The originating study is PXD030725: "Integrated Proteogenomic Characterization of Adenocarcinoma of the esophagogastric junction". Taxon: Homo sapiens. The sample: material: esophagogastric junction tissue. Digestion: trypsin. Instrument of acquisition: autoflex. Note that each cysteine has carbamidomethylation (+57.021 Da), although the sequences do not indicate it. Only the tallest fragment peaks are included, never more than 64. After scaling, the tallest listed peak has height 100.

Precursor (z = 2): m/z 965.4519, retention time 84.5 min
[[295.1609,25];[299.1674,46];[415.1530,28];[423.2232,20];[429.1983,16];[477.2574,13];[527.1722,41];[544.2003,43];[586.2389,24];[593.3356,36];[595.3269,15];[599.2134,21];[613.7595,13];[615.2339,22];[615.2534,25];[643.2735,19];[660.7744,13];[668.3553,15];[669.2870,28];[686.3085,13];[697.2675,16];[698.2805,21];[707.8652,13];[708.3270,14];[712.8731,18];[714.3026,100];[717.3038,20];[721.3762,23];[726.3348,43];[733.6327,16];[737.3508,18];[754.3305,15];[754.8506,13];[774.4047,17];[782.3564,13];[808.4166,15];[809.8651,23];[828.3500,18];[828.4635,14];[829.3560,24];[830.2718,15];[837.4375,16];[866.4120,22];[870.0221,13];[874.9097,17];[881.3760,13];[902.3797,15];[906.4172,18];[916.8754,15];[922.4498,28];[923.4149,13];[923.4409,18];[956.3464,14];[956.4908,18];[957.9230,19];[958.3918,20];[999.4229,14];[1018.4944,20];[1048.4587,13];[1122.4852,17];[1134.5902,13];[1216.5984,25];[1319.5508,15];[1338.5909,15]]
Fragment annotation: y2 (295.1609); y3 (423.2232); y5 (593.3356); y6 (721.3762); y7 (808.4166); y11 (1216.5984); b4 (415.1530); b5 (544.2003); b6 (615.2339); b7 (714.3026); b9 (828.3500); b11 (1122.4852); b5-17 (527.1722); b7-17 (697.2675); b10-17 (958.3918); b13-18 (1319.5508); a7 (686.3085)
Candidate sequences:
* QDGNEAVGGFFSQIGQLY | near certain
Modified residues: none | Formula: C86H124N22O29 | Theoretical neutral mass: 1928.8905 Da | Precursor error: -0.6 ppm | Intensity explained: 36% | Backbone bonds with an ion: 10 of 17 | Specificity: one end was not made by the enzyme